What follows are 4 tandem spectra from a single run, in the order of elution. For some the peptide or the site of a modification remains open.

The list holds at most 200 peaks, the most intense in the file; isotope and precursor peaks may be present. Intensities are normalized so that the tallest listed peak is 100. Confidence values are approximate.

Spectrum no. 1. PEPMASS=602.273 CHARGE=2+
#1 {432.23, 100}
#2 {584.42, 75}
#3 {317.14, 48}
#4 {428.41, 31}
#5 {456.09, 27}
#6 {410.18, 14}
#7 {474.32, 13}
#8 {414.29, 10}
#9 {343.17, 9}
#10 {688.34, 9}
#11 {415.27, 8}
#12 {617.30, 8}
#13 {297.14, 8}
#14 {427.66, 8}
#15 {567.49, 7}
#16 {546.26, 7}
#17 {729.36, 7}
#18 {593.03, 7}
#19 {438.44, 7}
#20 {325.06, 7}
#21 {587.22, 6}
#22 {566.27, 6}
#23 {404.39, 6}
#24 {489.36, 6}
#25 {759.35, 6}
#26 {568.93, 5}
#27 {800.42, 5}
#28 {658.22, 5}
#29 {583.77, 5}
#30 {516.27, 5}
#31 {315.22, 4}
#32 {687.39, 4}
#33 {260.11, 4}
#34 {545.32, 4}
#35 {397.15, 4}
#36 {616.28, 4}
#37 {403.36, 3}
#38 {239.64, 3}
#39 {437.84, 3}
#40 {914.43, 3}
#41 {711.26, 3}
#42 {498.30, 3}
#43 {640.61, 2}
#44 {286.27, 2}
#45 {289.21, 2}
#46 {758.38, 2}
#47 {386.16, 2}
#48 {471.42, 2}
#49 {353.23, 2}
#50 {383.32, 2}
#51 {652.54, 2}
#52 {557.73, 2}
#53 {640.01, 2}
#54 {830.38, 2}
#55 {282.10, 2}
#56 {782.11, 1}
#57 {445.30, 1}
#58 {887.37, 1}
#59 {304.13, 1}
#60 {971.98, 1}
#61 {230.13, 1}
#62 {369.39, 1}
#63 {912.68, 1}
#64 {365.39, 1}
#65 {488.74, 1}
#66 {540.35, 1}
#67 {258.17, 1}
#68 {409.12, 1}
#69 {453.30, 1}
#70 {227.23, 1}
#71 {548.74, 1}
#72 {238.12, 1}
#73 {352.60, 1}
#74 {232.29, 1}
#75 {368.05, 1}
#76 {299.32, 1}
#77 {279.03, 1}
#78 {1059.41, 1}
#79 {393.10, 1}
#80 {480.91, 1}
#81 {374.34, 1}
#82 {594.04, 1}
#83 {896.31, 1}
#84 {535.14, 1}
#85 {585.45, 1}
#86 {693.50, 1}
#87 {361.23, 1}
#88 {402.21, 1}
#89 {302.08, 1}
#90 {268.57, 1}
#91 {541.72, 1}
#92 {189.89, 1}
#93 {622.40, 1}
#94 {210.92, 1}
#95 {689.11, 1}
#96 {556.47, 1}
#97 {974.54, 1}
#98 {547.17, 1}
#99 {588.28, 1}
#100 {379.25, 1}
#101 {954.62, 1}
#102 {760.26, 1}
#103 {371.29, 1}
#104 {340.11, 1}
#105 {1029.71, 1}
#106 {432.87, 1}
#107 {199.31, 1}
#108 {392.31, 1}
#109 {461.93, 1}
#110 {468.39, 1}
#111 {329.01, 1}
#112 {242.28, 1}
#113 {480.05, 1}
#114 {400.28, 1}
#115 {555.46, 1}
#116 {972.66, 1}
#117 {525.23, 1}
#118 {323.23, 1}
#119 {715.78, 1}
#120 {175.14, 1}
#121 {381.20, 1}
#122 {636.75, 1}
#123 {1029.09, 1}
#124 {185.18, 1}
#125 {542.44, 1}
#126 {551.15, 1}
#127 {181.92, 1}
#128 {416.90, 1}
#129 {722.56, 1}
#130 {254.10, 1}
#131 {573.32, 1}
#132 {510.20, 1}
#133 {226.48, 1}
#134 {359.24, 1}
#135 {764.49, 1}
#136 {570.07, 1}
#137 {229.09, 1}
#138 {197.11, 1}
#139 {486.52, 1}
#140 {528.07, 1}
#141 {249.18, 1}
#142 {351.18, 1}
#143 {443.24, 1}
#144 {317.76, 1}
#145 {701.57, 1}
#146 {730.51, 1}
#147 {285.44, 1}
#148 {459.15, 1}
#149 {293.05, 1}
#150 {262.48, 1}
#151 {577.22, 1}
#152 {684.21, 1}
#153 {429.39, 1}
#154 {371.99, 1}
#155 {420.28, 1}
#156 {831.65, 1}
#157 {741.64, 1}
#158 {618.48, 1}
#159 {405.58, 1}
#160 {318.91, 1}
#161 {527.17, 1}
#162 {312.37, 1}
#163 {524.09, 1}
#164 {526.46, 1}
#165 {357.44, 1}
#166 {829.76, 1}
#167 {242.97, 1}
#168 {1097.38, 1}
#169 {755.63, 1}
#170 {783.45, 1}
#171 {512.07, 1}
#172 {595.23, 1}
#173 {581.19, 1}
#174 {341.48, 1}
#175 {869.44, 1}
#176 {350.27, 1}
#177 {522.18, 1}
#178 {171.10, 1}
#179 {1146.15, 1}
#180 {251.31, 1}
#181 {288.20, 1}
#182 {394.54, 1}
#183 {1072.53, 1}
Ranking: {"GGDSGAAAAAADGGR": "near certain, 99%"}
Annotated peaks:
y6: 546.26
y7: 617.30
y8: 688.34
y9: 759.35
y13^2: 545.32
b4: 317.14
b7: 516.27
b8: 587.22
b9: 658.22
b10: 729.36
b11: 800.42
y4-H2O: 386.16
b7-H2O: 498.30
b10-H2O: 711.26
y6 13C: 547.17
b8 13C: 588.28
y7 13C: 618.48
b10 13C: 730.51
y9 13C: 760.26

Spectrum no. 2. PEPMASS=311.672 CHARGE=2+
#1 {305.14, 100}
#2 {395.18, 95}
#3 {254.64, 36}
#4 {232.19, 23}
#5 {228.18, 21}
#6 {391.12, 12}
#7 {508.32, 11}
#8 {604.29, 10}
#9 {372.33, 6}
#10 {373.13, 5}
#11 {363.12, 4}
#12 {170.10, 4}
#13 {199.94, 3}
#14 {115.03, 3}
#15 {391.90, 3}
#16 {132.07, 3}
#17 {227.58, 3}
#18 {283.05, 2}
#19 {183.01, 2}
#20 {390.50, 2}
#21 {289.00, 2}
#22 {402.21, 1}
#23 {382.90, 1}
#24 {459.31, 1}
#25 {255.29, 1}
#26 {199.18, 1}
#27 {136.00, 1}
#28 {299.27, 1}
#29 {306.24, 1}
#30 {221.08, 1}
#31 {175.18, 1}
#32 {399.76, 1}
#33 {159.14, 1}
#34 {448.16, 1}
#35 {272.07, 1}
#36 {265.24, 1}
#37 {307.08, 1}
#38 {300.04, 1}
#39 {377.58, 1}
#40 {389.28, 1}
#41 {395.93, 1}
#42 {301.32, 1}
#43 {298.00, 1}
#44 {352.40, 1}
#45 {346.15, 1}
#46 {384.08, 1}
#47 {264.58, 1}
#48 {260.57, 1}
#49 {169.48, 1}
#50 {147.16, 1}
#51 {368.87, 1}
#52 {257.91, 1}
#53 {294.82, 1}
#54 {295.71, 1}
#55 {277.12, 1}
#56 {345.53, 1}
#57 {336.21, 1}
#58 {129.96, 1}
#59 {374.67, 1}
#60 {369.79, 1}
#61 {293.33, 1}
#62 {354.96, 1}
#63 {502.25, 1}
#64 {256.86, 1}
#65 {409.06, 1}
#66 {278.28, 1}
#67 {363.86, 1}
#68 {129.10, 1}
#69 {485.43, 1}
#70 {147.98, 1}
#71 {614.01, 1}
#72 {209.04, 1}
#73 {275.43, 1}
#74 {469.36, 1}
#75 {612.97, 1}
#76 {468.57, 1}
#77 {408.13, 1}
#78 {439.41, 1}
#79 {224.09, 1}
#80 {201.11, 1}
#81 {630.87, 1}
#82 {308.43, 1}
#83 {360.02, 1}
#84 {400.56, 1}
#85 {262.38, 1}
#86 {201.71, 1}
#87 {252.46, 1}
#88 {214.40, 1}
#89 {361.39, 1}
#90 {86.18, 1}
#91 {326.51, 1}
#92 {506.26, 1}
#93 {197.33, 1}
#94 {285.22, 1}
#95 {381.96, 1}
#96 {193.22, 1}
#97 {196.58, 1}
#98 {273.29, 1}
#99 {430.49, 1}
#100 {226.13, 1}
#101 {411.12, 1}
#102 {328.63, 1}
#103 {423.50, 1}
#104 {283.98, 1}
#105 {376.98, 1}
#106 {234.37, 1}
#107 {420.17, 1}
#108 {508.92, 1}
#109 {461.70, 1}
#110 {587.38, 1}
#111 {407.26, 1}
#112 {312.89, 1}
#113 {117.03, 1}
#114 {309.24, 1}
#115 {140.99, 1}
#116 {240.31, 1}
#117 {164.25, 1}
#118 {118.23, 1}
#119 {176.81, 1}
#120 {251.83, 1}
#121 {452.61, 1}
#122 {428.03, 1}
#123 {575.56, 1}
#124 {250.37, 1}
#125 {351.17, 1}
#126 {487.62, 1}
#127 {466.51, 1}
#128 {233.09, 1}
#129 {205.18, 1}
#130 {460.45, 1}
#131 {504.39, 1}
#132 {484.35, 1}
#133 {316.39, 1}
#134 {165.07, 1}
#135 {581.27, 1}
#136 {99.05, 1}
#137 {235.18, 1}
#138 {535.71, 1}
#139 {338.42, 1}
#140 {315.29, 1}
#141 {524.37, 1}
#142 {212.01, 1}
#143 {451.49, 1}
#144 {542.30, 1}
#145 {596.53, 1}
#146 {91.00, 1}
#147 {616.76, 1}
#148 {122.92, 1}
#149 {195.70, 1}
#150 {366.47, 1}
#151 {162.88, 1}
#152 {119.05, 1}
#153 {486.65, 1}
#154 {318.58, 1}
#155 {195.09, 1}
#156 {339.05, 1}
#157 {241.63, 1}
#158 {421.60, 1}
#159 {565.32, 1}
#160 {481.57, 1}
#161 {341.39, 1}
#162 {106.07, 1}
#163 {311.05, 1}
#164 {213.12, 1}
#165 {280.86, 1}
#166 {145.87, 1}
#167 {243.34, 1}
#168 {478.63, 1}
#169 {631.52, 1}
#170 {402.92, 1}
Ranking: unassigned

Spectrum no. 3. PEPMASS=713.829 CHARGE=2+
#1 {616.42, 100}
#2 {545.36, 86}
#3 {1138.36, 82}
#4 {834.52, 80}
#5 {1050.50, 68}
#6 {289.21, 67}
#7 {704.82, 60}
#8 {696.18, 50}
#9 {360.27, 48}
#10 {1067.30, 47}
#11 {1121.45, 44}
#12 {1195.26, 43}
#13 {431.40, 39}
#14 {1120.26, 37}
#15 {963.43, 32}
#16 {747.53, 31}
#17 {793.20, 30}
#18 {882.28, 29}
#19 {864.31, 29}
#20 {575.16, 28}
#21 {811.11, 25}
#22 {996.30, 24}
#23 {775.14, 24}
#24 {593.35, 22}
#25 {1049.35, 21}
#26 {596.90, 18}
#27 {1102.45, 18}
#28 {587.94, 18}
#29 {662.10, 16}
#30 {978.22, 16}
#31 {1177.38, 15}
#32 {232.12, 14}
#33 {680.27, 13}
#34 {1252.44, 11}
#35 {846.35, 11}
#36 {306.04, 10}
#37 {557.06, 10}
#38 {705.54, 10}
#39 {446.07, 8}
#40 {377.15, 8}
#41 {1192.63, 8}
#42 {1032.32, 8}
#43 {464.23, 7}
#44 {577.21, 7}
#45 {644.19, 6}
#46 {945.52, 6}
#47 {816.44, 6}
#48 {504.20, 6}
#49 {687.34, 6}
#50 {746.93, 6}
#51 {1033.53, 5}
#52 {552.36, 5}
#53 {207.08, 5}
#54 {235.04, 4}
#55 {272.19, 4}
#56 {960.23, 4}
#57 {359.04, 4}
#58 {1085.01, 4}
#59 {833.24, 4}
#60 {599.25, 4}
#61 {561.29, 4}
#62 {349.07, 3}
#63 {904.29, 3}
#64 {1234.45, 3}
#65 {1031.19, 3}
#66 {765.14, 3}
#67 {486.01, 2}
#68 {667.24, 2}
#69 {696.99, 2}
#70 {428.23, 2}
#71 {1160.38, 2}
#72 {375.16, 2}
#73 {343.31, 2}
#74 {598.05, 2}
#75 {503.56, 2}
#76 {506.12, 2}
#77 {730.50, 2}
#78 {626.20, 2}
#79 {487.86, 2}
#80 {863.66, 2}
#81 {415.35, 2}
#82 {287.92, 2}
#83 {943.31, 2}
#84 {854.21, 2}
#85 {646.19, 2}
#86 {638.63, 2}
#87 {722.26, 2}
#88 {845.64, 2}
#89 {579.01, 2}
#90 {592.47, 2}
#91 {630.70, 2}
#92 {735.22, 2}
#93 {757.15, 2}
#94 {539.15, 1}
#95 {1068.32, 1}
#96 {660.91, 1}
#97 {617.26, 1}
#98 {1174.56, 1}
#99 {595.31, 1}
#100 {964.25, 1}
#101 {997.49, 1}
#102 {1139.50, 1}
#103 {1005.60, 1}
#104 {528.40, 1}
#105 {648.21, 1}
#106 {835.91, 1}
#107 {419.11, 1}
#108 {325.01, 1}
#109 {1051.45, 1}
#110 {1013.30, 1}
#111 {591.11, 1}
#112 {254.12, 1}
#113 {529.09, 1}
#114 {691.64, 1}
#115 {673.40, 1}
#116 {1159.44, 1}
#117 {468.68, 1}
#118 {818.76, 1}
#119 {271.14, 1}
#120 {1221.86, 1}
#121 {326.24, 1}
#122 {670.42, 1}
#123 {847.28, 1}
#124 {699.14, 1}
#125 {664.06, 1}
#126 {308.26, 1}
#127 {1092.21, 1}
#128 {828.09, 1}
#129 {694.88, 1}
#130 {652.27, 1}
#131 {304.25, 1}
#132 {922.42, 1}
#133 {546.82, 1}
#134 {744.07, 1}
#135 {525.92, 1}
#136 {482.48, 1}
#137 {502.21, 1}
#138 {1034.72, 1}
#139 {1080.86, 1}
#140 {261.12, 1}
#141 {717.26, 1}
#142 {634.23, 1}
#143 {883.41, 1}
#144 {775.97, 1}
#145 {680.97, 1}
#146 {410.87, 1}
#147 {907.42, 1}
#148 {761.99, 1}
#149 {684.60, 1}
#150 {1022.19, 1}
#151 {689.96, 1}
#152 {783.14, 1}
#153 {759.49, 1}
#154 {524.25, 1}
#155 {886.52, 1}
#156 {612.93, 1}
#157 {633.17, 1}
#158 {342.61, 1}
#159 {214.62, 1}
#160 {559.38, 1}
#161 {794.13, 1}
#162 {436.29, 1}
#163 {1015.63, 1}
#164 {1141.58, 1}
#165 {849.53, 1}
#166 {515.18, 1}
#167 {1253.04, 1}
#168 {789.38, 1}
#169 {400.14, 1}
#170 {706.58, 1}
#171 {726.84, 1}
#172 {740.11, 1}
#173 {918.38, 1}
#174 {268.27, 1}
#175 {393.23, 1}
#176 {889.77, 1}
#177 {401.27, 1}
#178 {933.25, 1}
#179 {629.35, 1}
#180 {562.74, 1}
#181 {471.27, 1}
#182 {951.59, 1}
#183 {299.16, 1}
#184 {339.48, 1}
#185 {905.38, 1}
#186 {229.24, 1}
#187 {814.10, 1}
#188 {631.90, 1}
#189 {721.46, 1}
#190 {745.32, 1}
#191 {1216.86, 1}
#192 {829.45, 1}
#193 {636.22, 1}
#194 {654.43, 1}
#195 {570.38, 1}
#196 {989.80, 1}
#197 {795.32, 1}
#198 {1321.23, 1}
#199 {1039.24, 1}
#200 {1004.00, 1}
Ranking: {"SFAASESMANAAGGR": "very likely, 90%"}
Annotated peaks:
y2: 232.12
y3: 289.21
y4: 360.27
y5: 431.40
y6: 545.36
y7: 616.42
y8: 747.53
y9: 834.52
y10: 963.43
y11: 1050.50
y12: 1121.45
y12^2: 561.29
y13: 1192.63
y13^2: 596.90
b2: 235.04
b3: 306.04
b4: 377.15
b5: 464.23
b6: 593.35
b7: 680.27
b9: 882.28
b10: 996.30
b11: 1067.30
b12: 1138.36
b14: 1252.44
y3-NH3: 272.19
y4-NH3: 343.31
y7-NH3: 599.25
y8-NH3: 730.50
y9-H2O: 816.44
y10-H2O: 945.52
y13-H2O^2: 587.94
b6-H2O: 575.16
b9-H2O: 864.31
b11-H2O: 1049.35
b13-H2O: 1177.38
b14-H2O: 1234.45
a2: 207.08
prec-H2O^2: 704.82
y7 13C: 617.26
b9 13C: 883.41
y10 13C: 964.25
b10 13C: 997.49
y11 13C: 1051.45
b11 13C: 1068.32
b12 13C: 1139.50

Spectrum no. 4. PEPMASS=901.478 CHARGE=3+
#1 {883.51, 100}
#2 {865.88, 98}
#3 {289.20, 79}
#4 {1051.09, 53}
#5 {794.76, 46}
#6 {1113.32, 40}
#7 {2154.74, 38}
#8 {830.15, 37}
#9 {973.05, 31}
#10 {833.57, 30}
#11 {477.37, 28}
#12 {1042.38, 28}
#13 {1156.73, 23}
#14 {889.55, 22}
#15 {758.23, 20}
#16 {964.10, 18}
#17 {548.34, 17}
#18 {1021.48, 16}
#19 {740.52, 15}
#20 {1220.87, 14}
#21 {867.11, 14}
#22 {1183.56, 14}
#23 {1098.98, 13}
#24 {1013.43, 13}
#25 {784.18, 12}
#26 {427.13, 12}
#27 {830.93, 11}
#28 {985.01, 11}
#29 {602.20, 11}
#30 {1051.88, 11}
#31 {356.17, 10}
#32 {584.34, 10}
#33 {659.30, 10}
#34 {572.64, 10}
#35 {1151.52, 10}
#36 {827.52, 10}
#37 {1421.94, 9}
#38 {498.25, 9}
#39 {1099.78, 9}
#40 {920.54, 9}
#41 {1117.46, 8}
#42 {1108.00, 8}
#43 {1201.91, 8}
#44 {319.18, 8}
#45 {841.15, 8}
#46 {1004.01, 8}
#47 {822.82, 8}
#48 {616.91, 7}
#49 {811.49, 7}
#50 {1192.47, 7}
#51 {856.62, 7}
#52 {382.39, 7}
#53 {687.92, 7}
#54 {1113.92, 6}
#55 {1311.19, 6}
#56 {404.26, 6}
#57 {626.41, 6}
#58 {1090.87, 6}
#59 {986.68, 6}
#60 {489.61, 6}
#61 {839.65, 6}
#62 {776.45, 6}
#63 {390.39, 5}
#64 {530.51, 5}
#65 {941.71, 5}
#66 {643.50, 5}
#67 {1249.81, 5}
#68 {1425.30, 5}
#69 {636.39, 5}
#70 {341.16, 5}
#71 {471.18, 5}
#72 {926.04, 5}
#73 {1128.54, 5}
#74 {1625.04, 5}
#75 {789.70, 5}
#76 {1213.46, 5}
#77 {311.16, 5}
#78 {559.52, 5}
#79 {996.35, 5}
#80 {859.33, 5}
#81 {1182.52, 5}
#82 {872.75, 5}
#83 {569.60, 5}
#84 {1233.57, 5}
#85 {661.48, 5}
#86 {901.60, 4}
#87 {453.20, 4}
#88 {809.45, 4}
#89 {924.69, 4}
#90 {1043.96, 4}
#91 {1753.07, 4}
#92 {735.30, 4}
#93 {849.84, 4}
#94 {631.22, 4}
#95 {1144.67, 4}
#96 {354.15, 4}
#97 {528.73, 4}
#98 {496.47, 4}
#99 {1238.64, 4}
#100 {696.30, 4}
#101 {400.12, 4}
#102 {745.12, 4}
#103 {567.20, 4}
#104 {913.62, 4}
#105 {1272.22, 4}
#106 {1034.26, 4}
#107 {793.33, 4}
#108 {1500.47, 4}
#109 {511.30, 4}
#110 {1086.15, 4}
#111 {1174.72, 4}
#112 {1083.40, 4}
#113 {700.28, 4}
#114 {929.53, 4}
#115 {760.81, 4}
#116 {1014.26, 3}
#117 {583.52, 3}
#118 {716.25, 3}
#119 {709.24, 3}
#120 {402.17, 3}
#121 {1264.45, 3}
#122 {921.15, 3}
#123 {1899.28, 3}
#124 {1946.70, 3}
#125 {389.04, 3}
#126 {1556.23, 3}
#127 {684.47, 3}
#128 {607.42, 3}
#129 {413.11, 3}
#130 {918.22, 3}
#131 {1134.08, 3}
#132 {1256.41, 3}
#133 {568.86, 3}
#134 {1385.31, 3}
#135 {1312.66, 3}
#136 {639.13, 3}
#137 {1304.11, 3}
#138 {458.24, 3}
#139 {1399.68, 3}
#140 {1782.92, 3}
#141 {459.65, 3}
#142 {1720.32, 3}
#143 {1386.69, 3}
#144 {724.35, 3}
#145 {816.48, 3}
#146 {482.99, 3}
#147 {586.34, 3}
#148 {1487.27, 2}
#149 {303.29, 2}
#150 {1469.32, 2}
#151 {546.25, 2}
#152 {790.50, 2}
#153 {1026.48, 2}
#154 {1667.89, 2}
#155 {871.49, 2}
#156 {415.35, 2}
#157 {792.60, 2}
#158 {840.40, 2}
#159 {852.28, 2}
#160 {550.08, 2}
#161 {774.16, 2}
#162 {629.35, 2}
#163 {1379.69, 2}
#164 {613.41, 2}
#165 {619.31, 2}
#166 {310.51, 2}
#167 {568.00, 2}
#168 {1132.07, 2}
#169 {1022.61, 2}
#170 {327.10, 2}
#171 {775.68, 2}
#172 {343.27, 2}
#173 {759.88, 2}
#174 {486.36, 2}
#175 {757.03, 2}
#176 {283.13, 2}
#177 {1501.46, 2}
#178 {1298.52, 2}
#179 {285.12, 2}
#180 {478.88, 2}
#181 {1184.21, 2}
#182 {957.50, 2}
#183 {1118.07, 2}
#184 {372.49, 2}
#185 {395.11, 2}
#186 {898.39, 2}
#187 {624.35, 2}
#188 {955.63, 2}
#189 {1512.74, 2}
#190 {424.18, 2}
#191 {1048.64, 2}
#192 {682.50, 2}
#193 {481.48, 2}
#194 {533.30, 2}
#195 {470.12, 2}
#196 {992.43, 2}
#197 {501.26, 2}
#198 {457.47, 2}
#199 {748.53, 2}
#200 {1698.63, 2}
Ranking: {"SVSQSLGVSQQVAQSVISQQLASAGSR": "near certain, 99%"}
Annotated peaks:
y5: 477.37
y6: 548.34
y11: 1117.46
y17^2: 865.88
y19^2: 973.05
y21^2: 1051.09
y22^2: 1108.00
y23^2: 1151.52
b4: 402.17
b6: 602.20
b7: 659.30
b8: 758.23
b14: 1399.68
b17: 1698.63
b20^2: 1021.48
b21: 2154.74
b22^2: 1113.32
b23^2: 1156.73
b25^2: 1220.87
y18-H2O^2: 920.54
y19-H2O^2: 964.10
y20-H2O^2: 1013.43
b6-H2O: 584.34
b16-H2O^2: 784.18
y21-NH3^2 or y21-H2O^2: 1042.38
y22-NH3^2 or y22-H2O^2: 1098.98
b24-H2O^2 or b12-NH3: 1183.56

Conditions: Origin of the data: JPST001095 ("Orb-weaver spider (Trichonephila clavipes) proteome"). Sample species: Trichonephila clavipes. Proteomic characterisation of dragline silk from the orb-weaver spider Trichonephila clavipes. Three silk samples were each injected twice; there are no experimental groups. Sample details: material: dragline silk. The protein sample was treated with trypsin for digestion. Instrument for these spectra: LTQ Orbitrap. Fragment tolerance: 0.5 m/z.